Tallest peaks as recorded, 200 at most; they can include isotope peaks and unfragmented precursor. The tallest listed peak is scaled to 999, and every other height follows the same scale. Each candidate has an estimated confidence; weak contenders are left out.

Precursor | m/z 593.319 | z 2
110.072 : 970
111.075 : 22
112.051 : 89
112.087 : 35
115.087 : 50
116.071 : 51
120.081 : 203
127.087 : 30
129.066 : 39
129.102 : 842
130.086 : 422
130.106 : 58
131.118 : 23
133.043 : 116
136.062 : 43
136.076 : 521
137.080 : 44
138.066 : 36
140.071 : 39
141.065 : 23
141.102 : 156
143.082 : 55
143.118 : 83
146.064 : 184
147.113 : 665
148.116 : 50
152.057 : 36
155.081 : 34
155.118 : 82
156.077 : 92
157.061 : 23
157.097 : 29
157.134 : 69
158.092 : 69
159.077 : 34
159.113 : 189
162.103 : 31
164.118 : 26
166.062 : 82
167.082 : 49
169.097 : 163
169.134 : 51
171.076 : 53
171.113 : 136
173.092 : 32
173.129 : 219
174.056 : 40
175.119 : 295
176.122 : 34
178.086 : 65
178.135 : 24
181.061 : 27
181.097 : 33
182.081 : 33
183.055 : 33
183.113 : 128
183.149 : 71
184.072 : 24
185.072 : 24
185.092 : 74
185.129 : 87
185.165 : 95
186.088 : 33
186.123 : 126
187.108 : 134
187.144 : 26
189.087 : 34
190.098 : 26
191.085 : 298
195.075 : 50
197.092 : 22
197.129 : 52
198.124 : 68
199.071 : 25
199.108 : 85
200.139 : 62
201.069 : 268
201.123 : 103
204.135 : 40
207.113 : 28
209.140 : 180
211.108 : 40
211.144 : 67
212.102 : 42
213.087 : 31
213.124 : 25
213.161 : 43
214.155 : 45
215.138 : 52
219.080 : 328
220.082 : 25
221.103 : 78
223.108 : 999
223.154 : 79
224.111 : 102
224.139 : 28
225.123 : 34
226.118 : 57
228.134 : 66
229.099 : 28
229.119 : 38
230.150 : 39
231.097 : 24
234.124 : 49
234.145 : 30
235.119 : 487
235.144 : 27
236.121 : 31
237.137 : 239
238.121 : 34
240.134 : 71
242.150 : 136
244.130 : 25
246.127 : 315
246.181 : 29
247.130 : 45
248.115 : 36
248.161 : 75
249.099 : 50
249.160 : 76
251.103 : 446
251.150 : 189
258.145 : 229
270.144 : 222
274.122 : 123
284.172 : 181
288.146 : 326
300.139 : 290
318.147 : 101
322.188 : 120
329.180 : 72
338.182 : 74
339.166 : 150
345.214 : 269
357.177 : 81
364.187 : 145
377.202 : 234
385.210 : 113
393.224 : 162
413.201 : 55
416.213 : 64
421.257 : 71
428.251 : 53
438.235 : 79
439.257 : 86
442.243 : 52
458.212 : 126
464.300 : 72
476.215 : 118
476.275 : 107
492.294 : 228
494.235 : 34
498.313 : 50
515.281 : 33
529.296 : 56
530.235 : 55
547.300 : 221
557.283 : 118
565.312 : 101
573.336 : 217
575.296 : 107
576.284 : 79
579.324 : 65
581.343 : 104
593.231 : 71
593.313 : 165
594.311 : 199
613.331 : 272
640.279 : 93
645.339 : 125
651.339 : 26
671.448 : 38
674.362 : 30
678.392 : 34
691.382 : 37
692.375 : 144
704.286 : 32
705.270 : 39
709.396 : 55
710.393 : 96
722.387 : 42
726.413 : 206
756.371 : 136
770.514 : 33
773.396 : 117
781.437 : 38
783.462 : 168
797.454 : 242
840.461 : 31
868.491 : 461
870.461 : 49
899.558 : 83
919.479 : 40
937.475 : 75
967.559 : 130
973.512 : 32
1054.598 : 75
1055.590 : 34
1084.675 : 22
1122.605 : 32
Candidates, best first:
1. MSVAALHVTEK (99%)
PTMs: none
Chemical formula: C51H88N14O16S
Calculated mass: 1184.6223 Da
Bonds covered: 9 of 10
Neutral mass: 1184.623 Da
Assignments:
m/z 110.072: immonium H
m/z 111.075: immonium H isotope
m/z 129.102: y1-H2O+
m/z 130.086: y1-NH3+
m/z 130.106: y1-H2O+ isotope
m/z 147.113: y1+
m/z 148.116: y1+ isotope
m/z 191.085: a2+
m/z 201.069: b2-H2O+
m/z 219.080: b2+
m/z 220.082: b2+ isotope
m/z 242.150: internal VAA
m/z 258.145: y2-H2O+
m/z 300.139: b3-H2O+
m/z 318.147: b3+
m/z 322.188: internal ALH
m/z 329.180: internal SVAA
m/z 338.182: internal HVT
m/z 377.202: y3+
m/z 393.224: internal AALH
m/z 421.257: internal ALHV
m/z 476.275: y4+
m/z 613.331: y5+
m/z 709.396: y6-NH3+
m/z 726.413: y6+
m/z 797.454: y7+
m/z 868.491: y8+
m/z 967.559: y9+
m/z 1054.598: y10+

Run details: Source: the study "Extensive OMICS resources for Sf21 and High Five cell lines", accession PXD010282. Species listed for the study: Spodoptera frugiperda and Trichoplusia ni. The sample: strain: Sf21; material: cells; extract: tryptic peptides, high pH reversed-phase prefractionated; method: MaxQuant Andromeda peak list, HCD FTMS. Enzymatic digestion was performed using trypsin. The peak lists were processed by MaxQuant, which moves fragments of known charge to their 1+ m/z.